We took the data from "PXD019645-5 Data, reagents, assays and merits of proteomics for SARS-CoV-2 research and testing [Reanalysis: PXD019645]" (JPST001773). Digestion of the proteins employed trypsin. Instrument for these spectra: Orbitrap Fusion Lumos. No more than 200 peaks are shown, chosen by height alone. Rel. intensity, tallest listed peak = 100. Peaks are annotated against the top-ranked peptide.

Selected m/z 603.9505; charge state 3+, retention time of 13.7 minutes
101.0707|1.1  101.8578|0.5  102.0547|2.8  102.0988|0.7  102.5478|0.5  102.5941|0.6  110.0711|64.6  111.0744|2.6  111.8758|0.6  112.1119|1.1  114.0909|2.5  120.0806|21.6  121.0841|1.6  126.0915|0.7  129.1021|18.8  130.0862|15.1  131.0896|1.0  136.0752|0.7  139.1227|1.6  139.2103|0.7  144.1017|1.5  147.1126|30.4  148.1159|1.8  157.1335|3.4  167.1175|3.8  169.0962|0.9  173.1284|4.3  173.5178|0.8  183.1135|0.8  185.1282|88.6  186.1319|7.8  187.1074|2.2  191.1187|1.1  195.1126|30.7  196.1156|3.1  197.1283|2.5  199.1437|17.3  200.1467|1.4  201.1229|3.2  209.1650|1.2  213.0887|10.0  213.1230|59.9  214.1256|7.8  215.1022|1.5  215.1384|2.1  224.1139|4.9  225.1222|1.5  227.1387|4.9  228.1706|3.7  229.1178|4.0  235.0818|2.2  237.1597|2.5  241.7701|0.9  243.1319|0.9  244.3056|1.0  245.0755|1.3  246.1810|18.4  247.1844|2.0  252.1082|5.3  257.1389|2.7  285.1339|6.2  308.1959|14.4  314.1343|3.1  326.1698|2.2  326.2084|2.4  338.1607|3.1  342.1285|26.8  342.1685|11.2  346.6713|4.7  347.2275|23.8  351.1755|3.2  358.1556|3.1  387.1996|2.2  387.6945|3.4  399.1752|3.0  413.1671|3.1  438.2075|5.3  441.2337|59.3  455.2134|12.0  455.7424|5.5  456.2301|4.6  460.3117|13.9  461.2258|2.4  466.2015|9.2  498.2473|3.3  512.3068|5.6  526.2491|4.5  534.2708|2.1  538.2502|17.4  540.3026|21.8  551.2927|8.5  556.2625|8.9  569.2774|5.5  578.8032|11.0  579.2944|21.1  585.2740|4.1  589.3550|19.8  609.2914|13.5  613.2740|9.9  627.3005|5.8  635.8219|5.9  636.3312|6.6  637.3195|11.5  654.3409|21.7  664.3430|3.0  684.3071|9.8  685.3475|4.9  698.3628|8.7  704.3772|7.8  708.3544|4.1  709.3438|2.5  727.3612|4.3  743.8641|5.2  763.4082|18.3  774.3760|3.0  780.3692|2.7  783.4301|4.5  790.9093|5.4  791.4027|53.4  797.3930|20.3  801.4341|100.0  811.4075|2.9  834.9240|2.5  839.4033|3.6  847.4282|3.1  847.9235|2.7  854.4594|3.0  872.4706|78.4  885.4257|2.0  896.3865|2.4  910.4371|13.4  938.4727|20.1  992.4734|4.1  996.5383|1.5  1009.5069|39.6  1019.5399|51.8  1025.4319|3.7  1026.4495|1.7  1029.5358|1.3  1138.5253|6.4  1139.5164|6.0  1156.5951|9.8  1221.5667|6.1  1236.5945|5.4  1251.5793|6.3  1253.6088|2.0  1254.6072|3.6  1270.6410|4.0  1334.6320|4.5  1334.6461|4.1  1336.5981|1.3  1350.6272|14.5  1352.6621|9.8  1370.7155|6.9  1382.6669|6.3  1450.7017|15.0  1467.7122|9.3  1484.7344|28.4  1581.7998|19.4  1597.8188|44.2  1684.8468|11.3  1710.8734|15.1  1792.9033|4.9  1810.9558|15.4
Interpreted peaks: y1 +K 147.1126, y2 +V 246.1810, y10 1156.5951, y10++ 578.8032, y11 +N 1270.6410, y11++ 635.8219, y1-H2O 129.1021, y1-NH3 130.0862, y2-H2O 228.1706, y11-NH3 1253.6088, imm(Q) 101.0707, imm(E) 102.0547, imm(H) 110.0711, imm(H) M+1 111.0744, y1-NH3 M+1 131.0896, y1 M+1 148.1159, y2 M+1 247.1844
Rank 1: TDEHGNQEPKQDANVK
Posterior probability: 90%
Modifications: none
Mass error: +0.4 ppm
Matched intensity: 12%